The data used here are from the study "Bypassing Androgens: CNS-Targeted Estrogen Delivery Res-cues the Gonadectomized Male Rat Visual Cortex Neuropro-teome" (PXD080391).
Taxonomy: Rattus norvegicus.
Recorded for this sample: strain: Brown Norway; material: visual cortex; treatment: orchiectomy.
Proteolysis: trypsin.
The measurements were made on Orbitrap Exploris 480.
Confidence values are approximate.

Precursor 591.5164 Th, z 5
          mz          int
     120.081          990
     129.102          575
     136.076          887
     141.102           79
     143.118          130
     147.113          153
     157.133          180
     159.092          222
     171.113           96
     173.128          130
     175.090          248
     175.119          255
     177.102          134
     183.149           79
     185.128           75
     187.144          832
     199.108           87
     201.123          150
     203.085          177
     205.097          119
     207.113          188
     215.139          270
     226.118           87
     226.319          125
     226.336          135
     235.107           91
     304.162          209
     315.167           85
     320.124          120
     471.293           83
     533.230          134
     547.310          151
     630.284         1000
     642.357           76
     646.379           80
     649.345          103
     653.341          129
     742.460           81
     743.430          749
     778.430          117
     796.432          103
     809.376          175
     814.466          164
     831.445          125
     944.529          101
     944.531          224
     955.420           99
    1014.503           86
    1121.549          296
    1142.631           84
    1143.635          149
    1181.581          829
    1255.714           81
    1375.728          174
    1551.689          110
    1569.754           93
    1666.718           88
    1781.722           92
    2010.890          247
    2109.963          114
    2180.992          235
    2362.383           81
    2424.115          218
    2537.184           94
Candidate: VKHDHTLIPTILWLKDNGELPNDER (highly likely, 90%)
Modifications: none | Formula: C132H209N37O40 | Precursor mass error: -0.0 ppm | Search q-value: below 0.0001 | Observed mass: 2952.546 Da | Order not shown by the fragments: V1-L7, P9-T10, L12-L20, N22-D23
Labelled peaks: y1 (175.119) | y2 (304.162) | y4 (533.230) | y5 (630.284) | b7 (831.445) | b8 (944.531) | b10 (1142.631) | b11 (1255.714) | Imm-W (159.092)